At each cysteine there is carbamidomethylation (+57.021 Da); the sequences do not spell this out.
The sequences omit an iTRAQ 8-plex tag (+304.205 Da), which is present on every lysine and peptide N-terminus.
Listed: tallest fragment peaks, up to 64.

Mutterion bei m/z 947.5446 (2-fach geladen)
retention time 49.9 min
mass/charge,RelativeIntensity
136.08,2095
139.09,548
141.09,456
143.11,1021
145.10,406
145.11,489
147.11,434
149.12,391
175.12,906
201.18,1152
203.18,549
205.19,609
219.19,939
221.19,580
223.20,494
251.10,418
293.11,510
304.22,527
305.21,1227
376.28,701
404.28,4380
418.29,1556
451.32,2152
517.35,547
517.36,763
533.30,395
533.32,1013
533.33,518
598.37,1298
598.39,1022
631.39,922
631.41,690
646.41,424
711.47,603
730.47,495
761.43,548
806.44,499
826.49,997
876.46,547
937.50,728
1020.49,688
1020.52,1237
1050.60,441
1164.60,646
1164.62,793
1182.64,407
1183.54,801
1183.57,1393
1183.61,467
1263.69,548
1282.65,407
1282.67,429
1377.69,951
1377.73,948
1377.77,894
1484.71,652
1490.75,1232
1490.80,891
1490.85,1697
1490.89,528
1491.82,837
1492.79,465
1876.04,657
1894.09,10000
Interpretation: VLNVNLMGTFNVIR (confident)
Molecular formula: C78[13C]7H144N23[15N]O22S | Explained intensity: 36% | Backbone bonds with an ion: 8 of 13 | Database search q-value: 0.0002 | Measured neutral mass: 1893.075 Da | Residues the ladder does not order: G8-I13
Marked peaks: 175.12 y1, 806.44 y7, 937.50 y8, 1050.60 y9, 1164.62 y10, 1263.69 y11, 1377.73 y12, 1490.80 y13, 404.28 b1, 517.36 b2, 631.41 b3, 730.47 b4, 376.28 a1, 1894.09 prec

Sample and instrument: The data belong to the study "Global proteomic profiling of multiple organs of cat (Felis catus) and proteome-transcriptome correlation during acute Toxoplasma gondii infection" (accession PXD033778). Material from Felis catus was analysed. Sample conditions: time: 7 days post-infection. Protein digestion was performed with trypsin. What were the spectra measured on? TripleTOF 5600.